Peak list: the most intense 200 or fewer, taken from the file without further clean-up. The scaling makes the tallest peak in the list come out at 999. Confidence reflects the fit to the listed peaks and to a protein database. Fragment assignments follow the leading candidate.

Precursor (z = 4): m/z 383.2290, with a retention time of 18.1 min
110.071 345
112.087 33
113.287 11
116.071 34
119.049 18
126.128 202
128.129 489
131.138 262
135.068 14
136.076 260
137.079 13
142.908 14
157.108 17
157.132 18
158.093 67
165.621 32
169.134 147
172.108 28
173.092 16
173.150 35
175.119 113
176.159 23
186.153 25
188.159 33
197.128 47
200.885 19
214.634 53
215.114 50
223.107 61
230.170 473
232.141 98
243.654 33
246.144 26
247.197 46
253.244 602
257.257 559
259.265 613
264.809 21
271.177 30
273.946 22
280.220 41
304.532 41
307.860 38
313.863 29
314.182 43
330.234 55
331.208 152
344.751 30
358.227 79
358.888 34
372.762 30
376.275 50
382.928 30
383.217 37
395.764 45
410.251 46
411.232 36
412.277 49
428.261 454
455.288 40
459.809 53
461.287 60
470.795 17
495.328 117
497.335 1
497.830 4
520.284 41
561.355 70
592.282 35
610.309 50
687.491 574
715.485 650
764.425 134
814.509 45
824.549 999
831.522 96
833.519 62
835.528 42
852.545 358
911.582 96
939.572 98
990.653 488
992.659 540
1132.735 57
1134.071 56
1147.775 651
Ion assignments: 175.119: y1 | 232.141: y2 | 331.208: y3 | 428.261: y4 | 214.634: y4^2 | 358.227: b1 | 715.485: b2 | 852.545: b3 | 939.572: b4 | 313.863: b4^3 | 157.108: y1-18 | 158.093: y1-17 | 215.114: y2-17 | 314.182: y3-17 | 410.251: y4-18 | 411.232: y4-17 | 461.287: b4-18^2 | 330.234: a1 | 687.491: a2 | 824.549: a3 | 911.582: a4 | 169.134: int(PV-28) | 197.128: int(PV) | 110.071: immonium H | 112.087: immonium R-17 | 136.076: immonium Y | 230.170: tag ion | 126.128: reporter | 128.129: reporter | 131.138: reporter | 137.079: immonium Y isotope
Plausible peptides:
- [TMT6plex]-QK[TMT6plex]HSYPVGR: near certain
Mods: a TMT 6/10/11-plex tag on the N-terminus and a TMT 6/10/11-plex tag on K2 | Chemical formula: C63[13C]8H114N18[15N]2O17 | Monoisotopic mass: 1528.8880 Da | Explained intensity: 54% | Bond coverage: 8 of 8 | Observed mass: 1528.887 Da | Order not shown by the fragments: none

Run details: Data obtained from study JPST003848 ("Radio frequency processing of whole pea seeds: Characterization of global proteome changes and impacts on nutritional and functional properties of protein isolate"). The sample was prepared from Lathyrus oleraceus subsp. oleraceus. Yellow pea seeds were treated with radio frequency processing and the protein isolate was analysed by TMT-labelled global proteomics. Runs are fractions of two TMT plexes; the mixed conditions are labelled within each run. Sample conditions: material: seed protein isolate. Protease for the digest: trypsin. MS instrument: Q Exactive.